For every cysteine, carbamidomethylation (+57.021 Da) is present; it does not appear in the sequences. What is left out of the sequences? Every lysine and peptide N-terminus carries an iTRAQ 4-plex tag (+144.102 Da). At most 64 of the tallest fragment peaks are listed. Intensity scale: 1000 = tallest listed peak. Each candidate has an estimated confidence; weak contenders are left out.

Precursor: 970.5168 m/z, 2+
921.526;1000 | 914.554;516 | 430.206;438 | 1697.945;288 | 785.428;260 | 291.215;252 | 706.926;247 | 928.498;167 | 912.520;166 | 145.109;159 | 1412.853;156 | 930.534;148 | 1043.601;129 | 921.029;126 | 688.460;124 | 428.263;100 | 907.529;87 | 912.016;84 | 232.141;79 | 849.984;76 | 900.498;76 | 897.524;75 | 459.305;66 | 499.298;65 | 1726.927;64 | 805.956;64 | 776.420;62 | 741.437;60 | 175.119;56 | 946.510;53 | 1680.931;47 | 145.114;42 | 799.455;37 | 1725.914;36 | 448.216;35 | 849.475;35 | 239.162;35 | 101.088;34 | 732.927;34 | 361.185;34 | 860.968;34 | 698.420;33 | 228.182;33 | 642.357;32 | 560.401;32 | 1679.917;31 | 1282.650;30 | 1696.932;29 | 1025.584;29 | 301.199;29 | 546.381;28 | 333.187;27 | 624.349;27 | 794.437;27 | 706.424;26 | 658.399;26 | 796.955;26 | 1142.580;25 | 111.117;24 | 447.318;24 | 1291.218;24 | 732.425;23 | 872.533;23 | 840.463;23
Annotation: 291.215 [y1 +K] | 447.318 [y2 +R] | 560.401 [y3 +L] | 688.460 [y4 +Q] | 914.554 [y6 +PE] | 1043.601 [y7 +E] | 658.399 [y8 2+ +K] | 1412.853 [y9 +P] | 706.926 [y9 2+] | 232.141 [b1 +S] | 361.185 [b2 +E] | 897.524 [y6-NH3] | 1025.584 [y7-H2O] | 698.420 [y9-NH3 2+] | 741.437 [y10-H3PO4 2+] | 805.956 [y11-H3PO4 2+] | 430.206 [b3-H3PO4] | 799.455 [b5-H3PO4] | 928.498 [b6-H3PO4] | 1282.650 [b9-H3PO4] | 776.420 [b11-H3PO4 2+] | 333.187 [a2] | 921.526 [p-H3PO4 2+] | 499.298 [internal-PKE] | 624.349 [internal-PEQLR] | 145.109 [cleaved tag]
What it could be:
#1 SES[Phospho]PKEPEQLRK (0.99)
Elemental formula: C72[13C]9H139N21[15N]3O28P; Mass error: +2.5 ppm; Share of listed intensity explained: 62%; Bond coverage: 10 of 11; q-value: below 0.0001; Protein: Heterogeneous nuclear ribonucleoprotein A1 (Hnrnpa1, P49312); Location: 4-15; Taxon: Mus musculus; Observed mass: 1939.019 Da

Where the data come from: The origin of the sample is Mus musculus. Digestion enzyme: trypsin. What were the spectra measured on? Q Exactive.